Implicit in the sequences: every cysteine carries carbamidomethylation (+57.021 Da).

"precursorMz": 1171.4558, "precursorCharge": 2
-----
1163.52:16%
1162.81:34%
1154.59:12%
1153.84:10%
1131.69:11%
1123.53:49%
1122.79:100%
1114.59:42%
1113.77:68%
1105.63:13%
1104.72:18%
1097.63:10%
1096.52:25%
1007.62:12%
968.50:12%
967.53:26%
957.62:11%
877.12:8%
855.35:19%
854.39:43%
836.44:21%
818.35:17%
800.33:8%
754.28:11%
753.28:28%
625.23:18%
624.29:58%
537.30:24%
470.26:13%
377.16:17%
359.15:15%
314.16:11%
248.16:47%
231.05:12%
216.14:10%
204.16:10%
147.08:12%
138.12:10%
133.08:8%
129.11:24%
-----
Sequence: ETTCS[Phospho]KESNEELTESCETK
Confidence: tentative
Lower-ranked matches: ETTCSKES[Phospho]NEELTESCETK - speculative; ETT[Phospho]CSKESNEELTESCETK - speculative
Protein: Kininogen-1 (KNG1, P01042)
Position in protein: 325-343
Taxon: Homo sapiens
Explained peaks, taking the likeliest candidate:
  1122.79 precursor-H3PO4^2
  624.29 y5
  248.16 y2
  854.39 y7
  1162.81 precursor-H2O^2
  753.28 y6
  967.53 y8
  1096.52 y9
  537.30 y4
  129.11 y1-H2O
  836.44 y7-H2O
  855.35 y7 M+1
  625.23 y5 M+1
  377.16 y3
  818.35 b7-H3PO4
  359.15 y3-H2O
  968.50 y8 M+1
  147.08 y1
  1007.62 y17-H3PO4^2
  231.05 b2
  314.16 b3-H2O
  754.28 y6 M+1
  1097.63 y9 M+1
  877.12 y15-H3PO4^2

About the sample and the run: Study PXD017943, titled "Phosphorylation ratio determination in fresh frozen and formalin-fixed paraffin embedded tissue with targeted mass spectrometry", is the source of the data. Source organism: Homo sapiens. The sample: material: fresh frozen brain tissue; clinical group: normal brain. Instrument: Orbitrap Fusion Lumos. Fragments were measured at unit resolution, so match them within 0.5 m/z.